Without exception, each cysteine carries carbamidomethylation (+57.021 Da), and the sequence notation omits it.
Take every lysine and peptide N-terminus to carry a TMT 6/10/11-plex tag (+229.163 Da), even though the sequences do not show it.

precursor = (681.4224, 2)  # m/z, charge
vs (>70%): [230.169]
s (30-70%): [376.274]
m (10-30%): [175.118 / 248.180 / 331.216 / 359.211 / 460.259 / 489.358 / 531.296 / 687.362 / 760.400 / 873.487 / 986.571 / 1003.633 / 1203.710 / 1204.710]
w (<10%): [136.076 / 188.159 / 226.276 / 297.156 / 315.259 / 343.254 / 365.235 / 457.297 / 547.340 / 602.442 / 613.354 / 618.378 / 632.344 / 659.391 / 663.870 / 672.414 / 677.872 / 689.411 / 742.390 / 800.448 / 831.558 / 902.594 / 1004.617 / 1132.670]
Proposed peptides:
- Q[Deamidated]TATQLLK | firm
Chemical formula: C55[13C]8H110N12[15N]2O18
Monoisotopic mass: 1360.8332 Da
Mass error: -2.1 ppm
Matched intensity: 58%
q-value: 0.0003
Precursor neutral mass: 1360.830 Da
Stretches of unproven order: none
Peak assignments:
230.169 intact tag
376.274 y1
760.400 b5
873.487 b6
359.211 b1
489.358 y2
460.259 b2
531.296 b3
986.571 b7
331.216 a1
1003.633 y7
632.344 b4
602.442 y3
672.414 prec-H2O++
742.390 b5-H2O

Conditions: Organism: Homo sapiens. Experimental condition: strain: SaOS-2; material: osteosarcoma cells; tmt mix: MST4 overexpression and empty vector control, three replicates each. enzyme=trypsin. Instrument used: Orbitrap Fusion. Fragmentation used: HCD.